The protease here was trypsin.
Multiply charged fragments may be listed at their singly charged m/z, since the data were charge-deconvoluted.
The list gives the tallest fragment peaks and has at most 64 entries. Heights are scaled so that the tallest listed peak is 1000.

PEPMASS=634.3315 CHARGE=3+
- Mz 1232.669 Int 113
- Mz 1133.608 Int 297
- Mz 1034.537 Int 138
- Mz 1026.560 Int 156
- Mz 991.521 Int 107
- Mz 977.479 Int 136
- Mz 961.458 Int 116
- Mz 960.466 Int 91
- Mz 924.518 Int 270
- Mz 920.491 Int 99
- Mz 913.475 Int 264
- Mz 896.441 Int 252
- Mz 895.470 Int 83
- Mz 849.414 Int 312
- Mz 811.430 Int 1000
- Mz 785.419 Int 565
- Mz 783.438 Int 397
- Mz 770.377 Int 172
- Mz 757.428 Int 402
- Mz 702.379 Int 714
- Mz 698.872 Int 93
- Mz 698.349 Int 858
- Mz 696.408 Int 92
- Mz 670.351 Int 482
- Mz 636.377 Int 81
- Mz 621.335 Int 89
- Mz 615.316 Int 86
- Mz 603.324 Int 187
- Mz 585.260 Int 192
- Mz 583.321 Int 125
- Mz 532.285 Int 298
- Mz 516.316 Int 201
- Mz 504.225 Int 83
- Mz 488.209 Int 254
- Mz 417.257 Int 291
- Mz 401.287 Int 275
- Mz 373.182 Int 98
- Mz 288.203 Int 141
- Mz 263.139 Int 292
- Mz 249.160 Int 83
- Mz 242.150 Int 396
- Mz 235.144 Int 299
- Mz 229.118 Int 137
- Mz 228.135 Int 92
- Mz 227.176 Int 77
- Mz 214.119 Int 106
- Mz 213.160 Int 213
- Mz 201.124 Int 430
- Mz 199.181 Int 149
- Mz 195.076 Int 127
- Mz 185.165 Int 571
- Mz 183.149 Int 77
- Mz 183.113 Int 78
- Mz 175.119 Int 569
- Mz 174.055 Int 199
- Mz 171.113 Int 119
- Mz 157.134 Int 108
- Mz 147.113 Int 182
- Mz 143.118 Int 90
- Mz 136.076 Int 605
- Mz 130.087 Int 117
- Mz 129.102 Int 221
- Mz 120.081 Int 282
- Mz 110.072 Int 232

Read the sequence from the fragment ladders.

Precursor at m/z 634.3315 and 3+, hence neutral mass 1899.973 Da.

From the C-terminus, the y series, with water plus one proton (19.018) as its origin:
y1 175.119: +156.101 = R
y2 288.203: +113.084 = L/I
y3 401.287: +113.084 = L/I
y4 516.316: +115.029 = D
y(n) 702.379: +186.063 = a gap (could be W, or A + D, or E + G, in either order)
y(n) 849.414: +147.035 = M(+15.99)
y(n) 977.479: +128.065 = Q
From the final y ion to the full peptide (MH+): 923.50 = a gap of unknown composition

For the b series, read from the N-terminus and start from a proton (1.007):
b(n) 373.182: +372.175 = a mass that would fit W + W
b(n) 488.209: +115.027 = D
b(n) 585.260: +97.051 = P
b(n) 698.349: +113.089 = L/I
b(n) 811.430: +113.081 = L/I
b(n) 924.518: +113.088 = L/I

So far the sequence reads [372.175 Da]DPLLLQM(+15.99)[186.063 Da]DLLR, with masses in place of the unread parts. Mass does not tell L from I, so L stands for either.

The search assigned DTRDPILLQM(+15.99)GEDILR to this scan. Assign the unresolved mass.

DTR weighs 372.176, for the gap of 372.175.
GE weighs 186.064, for the gap of 186.063.
The peptide's calculated mass is 1899.972 Da.

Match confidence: very high, 99%
Matched peaks: 175.119 = y1 | 288.203 = y2 | 373.182 = b3 | 401.287 = y3 | 488.209 = b4 | 516.316 = y4 | 585.260 = b5 | 670.351 = a6 | 698.349 = b6 | 698.872 = y12-17^2 | 702.379 = y6 | 783.438 = a7 | 785.419 = y7-64 | 811.430 = b7 | 849.414 = y7 | 913.475 = y8-64 | 924.518 = b8 | 977.479 = y8 | 1026.560 = y9-64